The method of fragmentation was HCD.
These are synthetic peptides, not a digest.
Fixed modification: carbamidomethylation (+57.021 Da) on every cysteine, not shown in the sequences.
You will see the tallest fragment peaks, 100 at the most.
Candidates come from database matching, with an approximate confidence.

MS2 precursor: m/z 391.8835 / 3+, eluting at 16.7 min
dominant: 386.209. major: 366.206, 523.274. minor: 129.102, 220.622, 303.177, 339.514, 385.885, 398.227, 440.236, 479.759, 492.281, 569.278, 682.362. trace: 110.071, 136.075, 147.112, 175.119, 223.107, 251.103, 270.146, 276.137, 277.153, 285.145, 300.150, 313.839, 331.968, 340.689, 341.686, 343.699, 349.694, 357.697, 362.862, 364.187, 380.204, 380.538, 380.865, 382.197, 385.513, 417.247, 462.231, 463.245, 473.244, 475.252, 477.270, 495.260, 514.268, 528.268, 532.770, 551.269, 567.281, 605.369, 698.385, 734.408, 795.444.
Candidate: KSYLIEHQR
Match probability: 99%
Precursor mass error: -1.3 ppm
Intensity explained: 71%
Neutral mass: 1172.629 Da
Stretches of unproven order: none
Marked peaks: imm H 110.07; imm Y 136.08; y1 175.12; y3^2 220.62; int. SY-28 223.11; int. SY 251.10; y4-18^2 276.14; int. YL 277.15; y4^2 285.15; y2 303.18; y5^2 341.69; int. SYL 364.19; precursor-17^3 386.21; y6^2 398.23; y3 440.24; b4-17 475.25; int. SYLI 477.27; y7^2 479.76; b4 492.28; y8-18^2 514.27; y8^2 523.27; y4-18 551.27; y4 569.28; b5 605.37; y5 682.36; b6 734.41; y6 795.44